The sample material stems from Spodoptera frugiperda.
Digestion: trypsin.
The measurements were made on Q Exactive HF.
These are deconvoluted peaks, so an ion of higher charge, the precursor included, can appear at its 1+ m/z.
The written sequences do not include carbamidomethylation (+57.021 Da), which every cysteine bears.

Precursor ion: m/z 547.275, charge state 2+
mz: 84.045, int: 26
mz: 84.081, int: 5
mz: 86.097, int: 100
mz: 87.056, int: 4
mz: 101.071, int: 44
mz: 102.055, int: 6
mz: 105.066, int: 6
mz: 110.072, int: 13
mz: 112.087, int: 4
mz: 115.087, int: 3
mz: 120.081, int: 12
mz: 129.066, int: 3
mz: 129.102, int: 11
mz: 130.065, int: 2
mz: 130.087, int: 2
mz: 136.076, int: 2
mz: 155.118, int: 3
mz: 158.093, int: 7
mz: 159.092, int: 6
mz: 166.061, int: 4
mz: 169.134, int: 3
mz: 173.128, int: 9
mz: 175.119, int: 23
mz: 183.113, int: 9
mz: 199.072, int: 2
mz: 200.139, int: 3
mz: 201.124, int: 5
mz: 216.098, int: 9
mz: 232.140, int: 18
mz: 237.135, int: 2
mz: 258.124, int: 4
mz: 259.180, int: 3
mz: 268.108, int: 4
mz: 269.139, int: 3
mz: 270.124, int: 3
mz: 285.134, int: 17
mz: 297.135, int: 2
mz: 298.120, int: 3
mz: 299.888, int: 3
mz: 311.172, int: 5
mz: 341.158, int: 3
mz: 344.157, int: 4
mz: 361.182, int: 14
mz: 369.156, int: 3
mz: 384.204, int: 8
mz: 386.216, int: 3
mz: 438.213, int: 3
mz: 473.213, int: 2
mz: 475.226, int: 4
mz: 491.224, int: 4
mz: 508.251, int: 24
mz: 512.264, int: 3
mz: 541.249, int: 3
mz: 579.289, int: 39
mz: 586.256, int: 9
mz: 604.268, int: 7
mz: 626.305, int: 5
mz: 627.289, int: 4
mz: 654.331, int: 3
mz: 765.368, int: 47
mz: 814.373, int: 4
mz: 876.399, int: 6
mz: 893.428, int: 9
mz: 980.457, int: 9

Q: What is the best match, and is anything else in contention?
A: LSQWAFGER
Confidence: confident

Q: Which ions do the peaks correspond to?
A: y1 (175.119), y3 (361.182), y4 (508.251), y5 (579.289), y6 (765.368), y7 (893.428), y8 (980.457), b2 (201.124), y1-NH3 (158.093), y3-NH3 (344.157), y4-NH3 (491.224), y7-NH3 (876.399), y7-H2O++ (438.213), b2-H2O (183.113), b3-H2O (311.172), a2 (173.128), int SQ (216.098), int WA (258.124), int SQWA (473.213), E-H2O immonium (84.045), L/I immonium (86.097), Q immonium (101.071), E immonium (102.055), R-NH3 immonium (112.087), F immonium (120.081), W immonium (159.092)

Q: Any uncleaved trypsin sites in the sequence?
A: It has none.